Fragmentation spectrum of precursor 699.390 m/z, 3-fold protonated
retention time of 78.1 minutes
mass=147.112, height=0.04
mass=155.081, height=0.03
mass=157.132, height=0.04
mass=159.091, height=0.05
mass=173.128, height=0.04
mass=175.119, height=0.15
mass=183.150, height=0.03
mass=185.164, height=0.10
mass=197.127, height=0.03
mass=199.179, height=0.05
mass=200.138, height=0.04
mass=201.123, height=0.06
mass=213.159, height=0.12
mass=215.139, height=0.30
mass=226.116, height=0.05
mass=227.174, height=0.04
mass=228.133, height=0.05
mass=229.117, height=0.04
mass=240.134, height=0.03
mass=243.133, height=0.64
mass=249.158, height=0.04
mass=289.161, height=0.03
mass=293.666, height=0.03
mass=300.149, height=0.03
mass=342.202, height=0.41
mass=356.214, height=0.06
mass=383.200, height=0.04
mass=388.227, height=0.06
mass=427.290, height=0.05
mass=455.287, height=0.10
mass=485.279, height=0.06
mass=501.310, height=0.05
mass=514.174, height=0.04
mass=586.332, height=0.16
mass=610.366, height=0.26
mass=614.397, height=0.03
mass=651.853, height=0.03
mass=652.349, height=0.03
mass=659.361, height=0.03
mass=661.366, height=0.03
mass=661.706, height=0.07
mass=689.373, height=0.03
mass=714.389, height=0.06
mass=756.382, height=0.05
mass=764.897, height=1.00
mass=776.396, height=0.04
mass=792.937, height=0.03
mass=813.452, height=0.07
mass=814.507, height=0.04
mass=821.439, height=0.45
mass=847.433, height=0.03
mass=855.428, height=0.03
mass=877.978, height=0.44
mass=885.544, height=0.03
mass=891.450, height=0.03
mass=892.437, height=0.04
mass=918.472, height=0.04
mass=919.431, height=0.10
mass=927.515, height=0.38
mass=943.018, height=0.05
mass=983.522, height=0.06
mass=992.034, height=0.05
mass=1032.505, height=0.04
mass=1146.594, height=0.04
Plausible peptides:
* LEVIIPERYPFEPPQIR, 99%
Modifications: none | Theoretical neutral mass: 2095.1466 Da | Intensity explained: 74% | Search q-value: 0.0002 | Source protein: Ubiquitin-conjugating enzyme E2 T (UBE2T, Q9NPD8) | Position in protein: 53-69 | Taxon: Homo sapiens | Measured neutral mass: 2095.148 Da | Order taken from the database: P6-E7, P10-E12, P13-I16
Fragment annotation: y1 (175.119); int(VI-CO) (185.164); int(II-CO) (199.179); int(EV-CO) (201.123); int(VI) (213.159); a2 (215.139); int(PQ) (226.116); int(II) (227.174); int(EV) (229.117); b2 (243.133); b3 (342.202); int(PER) (383.200); a4 (427.290); b4 (455.287); y5 (610.366); y10++ (651.853); y10++ iso1 (652.349); y12-NH3++ (756.382); y12++ (764.897); y13++ (821.439); y14++ (877.978); y15++ (927.515); y8 (983.522); y16++ (992.034); y9 (1146.594)

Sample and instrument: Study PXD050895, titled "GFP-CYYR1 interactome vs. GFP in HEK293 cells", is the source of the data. The material is from Homo sapiens. Sample details: strain: HEK293; material: cell lysate; extract: GFP-Trap affinity pull-down. Proteins were proteolysed with trypsin. Spectra were acquired by HCD fragmentation; the instrument was Q Exactive HF-X.